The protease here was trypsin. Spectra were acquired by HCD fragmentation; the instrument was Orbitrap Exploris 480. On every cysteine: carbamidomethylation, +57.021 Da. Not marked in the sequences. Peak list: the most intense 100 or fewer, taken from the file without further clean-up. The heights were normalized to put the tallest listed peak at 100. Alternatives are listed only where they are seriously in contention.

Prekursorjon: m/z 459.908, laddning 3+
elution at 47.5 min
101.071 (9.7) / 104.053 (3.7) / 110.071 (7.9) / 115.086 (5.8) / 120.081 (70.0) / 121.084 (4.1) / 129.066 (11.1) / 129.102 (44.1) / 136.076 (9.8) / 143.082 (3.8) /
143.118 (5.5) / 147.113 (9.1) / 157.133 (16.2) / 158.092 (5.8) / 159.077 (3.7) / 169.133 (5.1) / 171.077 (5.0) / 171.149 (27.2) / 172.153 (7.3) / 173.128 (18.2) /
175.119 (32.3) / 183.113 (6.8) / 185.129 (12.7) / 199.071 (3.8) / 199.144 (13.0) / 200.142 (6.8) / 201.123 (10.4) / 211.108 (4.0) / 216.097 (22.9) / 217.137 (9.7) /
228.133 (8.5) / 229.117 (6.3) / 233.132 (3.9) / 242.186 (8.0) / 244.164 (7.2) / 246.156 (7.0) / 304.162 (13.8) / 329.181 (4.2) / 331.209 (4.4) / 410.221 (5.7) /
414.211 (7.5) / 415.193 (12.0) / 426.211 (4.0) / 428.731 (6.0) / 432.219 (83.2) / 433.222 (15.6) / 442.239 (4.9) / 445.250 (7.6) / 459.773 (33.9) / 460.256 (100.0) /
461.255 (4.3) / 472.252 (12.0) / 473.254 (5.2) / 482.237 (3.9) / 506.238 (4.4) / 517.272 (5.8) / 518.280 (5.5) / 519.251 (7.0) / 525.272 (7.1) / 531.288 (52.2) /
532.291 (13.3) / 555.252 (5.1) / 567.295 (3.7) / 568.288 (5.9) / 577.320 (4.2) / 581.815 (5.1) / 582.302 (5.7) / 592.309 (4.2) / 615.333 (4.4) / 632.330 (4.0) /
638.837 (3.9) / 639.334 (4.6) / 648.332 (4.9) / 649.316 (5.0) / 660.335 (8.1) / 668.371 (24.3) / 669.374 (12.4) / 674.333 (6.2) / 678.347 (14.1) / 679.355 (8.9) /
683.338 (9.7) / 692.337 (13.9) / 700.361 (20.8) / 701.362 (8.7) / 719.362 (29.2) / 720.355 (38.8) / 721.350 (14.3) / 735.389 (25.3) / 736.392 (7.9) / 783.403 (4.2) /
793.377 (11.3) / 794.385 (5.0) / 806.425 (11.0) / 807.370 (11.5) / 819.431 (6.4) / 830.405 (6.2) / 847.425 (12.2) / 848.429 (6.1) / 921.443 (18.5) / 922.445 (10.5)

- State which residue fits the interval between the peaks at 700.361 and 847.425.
  They sit 147.064 apart, and that matches phenylalanine (F) (residue mass 147.068).

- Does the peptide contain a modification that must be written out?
  No reportable modification.

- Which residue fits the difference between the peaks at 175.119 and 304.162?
  Gap of 129.043 observed, consistent with residue mass 129.043 for glutamate (E).

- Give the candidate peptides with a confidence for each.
  TNLKQDFVQER (99%)

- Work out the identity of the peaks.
  imm(Q) 101.071
imm(F) 120.081
imm(F) isotope 121.084
y1-NH3 158.092
y1 175.119
b2-NH3 199.071
b2 216.097
internal-NL 228.133
internal-LK 242.186
y2 304.162
b3 329.181
y3-H2O 414.211
y3-NH3 415.193
y3 432.219
y3 isotope 433.222
internal-KQDF 519.251
y8^2+ 525.272
y4 531.288
y4 isotope 532.291
y9^2+ 581.815
y10^2+ 638.837
y10^2+ isotope 639.334
b6-NH3 683.338
b6 700.361
b6 isotope 701.362
y6 793.377
y6 isotope 794.385
a7 819.431
b7-NH3 830.405
b7 847.425
b7 isotope 848.429
y7 921.443
y7 isotope 922.445
Apparently also in the isolation window: RGPDEM[Oxidation]SFGNVR, 3+, precursor 460.88. Ions: b4 426.211, y4 445.250, b5 555.252, y6 679.355